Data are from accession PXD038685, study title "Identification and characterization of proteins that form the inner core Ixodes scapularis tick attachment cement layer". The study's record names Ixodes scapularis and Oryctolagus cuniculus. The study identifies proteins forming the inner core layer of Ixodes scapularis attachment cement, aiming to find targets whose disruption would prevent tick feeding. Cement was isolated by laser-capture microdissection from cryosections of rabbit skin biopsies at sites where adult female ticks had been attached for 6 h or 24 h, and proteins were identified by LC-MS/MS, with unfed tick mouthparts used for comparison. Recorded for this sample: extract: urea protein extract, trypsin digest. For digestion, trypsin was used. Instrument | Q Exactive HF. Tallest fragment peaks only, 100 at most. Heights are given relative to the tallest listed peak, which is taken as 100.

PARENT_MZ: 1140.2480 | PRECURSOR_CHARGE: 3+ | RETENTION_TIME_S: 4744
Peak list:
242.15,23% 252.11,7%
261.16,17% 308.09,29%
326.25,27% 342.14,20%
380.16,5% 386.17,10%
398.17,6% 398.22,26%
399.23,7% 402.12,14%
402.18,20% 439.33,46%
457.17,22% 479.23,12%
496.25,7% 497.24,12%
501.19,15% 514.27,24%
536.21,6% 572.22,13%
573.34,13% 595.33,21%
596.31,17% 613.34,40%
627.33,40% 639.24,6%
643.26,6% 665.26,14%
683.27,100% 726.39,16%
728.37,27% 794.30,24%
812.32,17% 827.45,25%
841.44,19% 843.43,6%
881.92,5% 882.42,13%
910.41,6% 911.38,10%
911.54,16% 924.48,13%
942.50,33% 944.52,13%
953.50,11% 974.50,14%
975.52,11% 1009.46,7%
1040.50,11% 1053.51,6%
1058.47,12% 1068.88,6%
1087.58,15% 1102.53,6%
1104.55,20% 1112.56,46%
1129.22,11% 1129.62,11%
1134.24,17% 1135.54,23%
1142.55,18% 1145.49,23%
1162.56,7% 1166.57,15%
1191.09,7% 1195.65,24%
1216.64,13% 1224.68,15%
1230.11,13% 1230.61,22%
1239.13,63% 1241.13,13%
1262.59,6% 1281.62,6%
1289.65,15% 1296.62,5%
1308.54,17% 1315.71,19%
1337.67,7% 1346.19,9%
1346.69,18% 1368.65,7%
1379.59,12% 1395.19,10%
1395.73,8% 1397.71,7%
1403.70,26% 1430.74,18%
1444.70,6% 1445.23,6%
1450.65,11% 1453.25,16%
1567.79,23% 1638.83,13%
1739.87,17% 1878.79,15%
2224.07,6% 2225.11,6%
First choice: VDGNKVDLTPGVPYSHTAHDVELFTVTQHNK (99%)
Mods: none
Calculated monoisotopic mass: 3417.6953 Da
Error: +7.8 ppm
Cleavages seen: 21 of 30
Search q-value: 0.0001
Fragment annotation:
- 252.11: int. HN
- 261.16: y_2
- 386.17: b_4
- 398.22: y_3
- 496.25: b_5-H2O
- 497.24: b_5-NH3
- 514.27: b_5
- 595.33: b_6-H2O
- 596.31: b_6-NH3
- 613.34: b_6
- 627.33: y_5
- 726.39: y_6
- 728.37: b_7
- 827.45: y_7
- 841.44: b_8
- 882.42: b_17-NH3 2+
- 924.48: b_9-H2O
- 942.50: b_9
- 974.50: y_8
- 1068.88: y_29 3+
- 1087.58: y_9
- 1112.56: y_19 2+
- 1134.24: precursor-H2O 3+
- 1166.57: b_22 2+
- 1195.65: b_12
- 1216.64: y_10
- 1230.11: y_22-H2O 2+
- 1230.61: y_22-NH3 2+
- 1239.13: y_22 2+
- 1289.65: y_23 2+
- 1296.62: b_24 2+
- 1315.71: y_11
- 1337.67: y_24-NH3 2+
- 1346.19: y_24 2+
- 1346.69: y_24 2+ isotope
- 1395.19: y_25-NH3 2+
- 1403.70: y_25 2+
- 1430.74: y_12
- 1444.70: y_26-NH3 2+
- 1453.25: y_26 2+
- 1567.79: y_13
- 1638.83: y_14
- 1739.87: y_15
- 2224.07: y_19